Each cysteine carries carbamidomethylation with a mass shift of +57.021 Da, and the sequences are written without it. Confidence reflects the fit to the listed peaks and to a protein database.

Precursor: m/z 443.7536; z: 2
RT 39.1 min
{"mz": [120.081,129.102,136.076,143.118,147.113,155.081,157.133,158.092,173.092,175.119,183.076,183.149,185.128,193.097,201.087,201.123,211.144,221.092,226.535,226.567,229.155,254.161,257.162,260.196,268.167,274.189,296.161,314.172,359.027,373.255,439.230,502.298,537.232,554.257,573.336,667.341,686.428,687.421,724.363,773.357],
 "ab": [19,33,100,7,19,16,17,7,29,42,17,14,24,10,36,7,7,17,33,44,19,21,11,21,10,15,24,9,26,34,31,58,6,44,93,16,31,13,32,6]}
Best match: EALAEVVR
Probability: 99%
Molecular formula: C38H67N11O13
Bonds covered: 6 of 7
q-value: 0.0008
Protein match: YicC family protein (CBS1_07355, A0ABX5QST6)
Protein's organism: Fervidobacterium changbaicum
Specificity: one end was not made by the enzyme
Peak labels: [(158.092, "y1-NH3+"), (173.092, "a2+"), (175.119, "y1+"), (183.076, "b2-H2O+"), (201.087, "b2+"), (257.162, "y2-NH3+"), (274.189, "y2+"), (296.161, "b3-H2O+"), (314.172, "b3+"), (373.255, "y3+"), (502.298, "y4+"), (573.336, "y5+")]

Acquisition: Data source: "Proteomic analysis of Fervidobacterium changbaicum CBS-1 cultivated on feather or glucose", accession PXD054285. Sampled organism(s): Fervidobacterium changbaicum. The sample: strain: CBS-1; genome: CP026721. The digesting enzyme was trypsin. Acquisition was done on Orbitrap Exploris 480.